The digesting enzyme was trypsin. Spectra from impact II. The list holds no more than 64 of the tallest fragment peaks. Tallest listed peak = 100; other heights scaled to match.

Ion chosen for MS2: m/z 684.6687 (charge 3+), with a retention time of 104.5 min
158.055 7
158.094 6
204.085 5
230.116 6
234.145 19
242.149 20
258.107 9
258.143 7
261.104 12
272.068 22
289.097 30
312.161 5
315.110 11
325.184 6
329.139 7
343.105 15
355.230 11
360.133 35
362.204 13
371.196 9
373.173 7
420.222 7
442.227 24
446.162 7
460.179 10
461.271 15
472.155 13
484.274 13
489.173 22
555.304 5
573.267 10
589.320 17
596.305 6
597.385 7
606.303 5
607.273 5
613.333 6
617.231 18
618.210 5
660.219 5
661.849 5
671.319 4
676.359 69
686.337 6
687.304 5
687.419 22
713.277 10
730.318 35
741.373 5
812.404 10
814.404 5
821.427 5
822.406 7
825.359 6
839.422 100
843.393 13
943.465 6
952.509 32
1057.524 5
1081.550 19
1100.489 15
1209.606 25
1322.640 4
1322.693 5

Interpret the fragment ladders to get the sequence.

The neutral mass calculated from the precursor m/z 684.6687 and charge 3+ is 2050.984 Da.

For the y series, read from the C-terminus and start from water plus a proton (19.018):
y2 234.145: +215.127 = maybe K + S; order not shown
y3 362.204: +128.059 = Q
y4 461.271: +99.067 = V
y5 589.320: +128.049 = Q
y6 676.359: +87.039 = S
y7 839.422: +163.063 = Y
y8 952.509: +113.087 = L/I
y9 1081.550: +129.041 = E
y10 1209.606: +128.056 = Q
y11 1322.693: +113.087 = L/I
How far from the last y ion to MH+? 729.30 = a gap that this step does not resolve

The b-ion series, read from the N-terminus, with a start of 1.007 (one proton):
b1 158.055: +157.048 = N with the terminal +43.01
b2 289.097: +131.042 = M
b3 360.133: +71.036 = A
b4 489.173: +129.040 = E
b5 617.231: +128.058 = Q
b6 730.318: +113.087 = L/I
b7 843.393: +113.075 = L/I
b9 1100.489: +257.096 = maybe E + Q; order not shown

Combined: (carb)-NMAEQLLQELYSQVQ{215.127}. These steps give only the mass of each gap. Leu and Ile weigh the same, so both are written L.

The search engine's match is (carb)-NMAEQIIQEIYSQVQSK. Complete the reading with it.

The gap of 215.127 is SK, calculated 215.127.
The peptide's calculated mass is 2050.999 Da.

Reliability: 85%
Annotation:
839.422 y7
676.359 y6
730.318 b6
360.133 b3
952.509 y8
289.097 b2
1209.606 y10
442.227 int. AEQI
489.173 b4
272.068 b2-NH3
242.149 int. QI
1081.550 y9
234.145 y2
617.231 b5
589.320 y5
461.271 y4
1100.489 b9
343.105 b3-NH3
472.155 b4-NH3
362.204 y3
843.393 b7
484.274 int. EQII
261.104 a2
355.230 int. QII
258.107 int. EQ
158.055 b1
420.222 y7(2+)
822.406 y7-NH3
596.305 y10-H2O(2+)
1322.693 y11
661.849 y11(2+)